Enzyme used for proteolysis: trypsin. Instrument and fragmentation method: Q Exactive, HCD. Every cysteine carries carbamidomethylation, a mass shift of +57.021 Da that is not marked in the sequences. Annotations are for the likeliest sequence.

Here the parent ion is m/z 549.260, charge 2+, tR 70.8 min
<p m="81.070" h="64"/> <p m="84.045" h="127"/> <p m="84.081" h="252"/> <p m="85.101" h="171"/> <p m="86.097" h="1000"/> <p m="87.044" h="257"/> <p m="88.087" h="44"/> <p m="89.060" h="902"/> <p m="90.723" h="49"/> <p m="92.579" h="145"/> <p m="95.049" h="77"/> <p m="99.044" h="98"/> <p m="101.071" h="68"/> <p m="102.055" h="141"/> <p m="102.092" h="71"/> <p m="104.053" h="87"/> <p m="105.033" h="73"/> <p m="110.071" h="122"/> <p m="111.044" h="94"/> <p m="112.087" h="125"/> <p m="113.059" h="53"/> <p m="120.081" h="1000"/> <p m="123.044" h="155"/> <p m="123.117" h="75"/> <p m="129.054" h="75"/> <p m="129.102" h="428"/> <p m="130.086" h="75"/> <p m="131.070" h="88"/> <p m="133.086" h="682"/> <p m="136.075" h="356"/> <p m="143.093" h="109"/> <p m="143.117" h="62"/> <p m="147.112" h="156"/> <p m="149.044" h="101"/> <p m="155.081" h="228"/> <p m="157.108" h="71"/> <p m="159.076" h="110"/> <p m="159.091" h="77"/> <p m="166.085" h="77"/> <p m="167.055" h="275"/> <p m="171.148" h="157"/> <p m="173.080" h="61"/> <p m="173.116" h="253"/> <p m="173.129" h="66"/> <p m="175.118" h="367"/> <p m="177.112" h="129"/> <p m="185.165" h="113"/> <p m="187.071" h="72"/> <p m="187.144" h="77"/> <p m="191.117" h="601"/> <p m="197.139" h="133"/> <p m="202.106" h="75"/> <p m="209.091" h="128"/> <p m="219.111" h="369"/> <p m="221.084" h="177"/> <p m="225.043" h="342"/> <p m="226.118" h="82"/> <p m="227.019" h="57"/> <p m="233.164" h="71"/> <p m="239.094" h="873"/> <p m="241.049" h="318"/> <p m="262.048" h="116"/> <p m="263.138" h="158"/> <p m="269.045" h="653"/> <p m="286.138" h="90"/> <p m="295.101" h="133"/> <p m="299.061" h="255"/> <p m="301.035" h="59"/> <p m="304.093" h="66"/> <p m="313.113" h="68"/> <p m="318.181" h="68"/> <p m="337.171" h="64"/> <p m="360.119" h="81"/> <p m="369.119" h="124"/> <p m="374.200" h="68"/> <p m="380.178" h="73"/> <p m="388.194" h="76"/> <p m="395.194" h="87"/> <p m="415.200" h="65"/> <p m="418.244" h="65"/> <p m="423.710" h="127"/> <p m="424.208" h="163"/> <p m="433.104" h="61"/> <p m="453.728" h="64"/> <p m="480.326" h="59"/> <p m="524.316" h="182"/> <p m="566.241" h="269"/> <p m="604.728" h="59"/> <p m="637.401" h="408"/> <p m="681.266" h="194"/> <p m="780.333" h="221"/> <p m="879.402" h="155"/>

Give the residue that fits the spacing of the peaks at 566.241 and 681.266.
Measured gap 115.025 versus residue mass 115.027: a match to aspartate (D).

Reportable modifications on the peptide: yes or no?
No reportable modification.

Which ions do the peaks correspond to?
y1 +R at 175.118; y4 +MME at 566.241; y5 +D at 681.266; y6 +V at 780.333; y7 +V at 879.402; b2 +AF at 219.111; b3 +V at 318.181; y1-H2O at 157.108; a2 at 191.117; imm(E-H2O) at 84.045; imm(E) at 102.055; imm(M) at 104.053; imm(R-NH3) at 112.087; imm(F) at 120.081

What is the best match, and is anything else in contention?
AFVVDMMER (confidence 99%)

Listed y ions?
y1, y4, y5, y6 and y7.

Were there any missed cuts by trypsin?
No site was missed.

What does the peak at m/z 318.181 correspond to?
m/z 318.181 is identified as b3, representing the first 3 residues (AFV), charge 1+.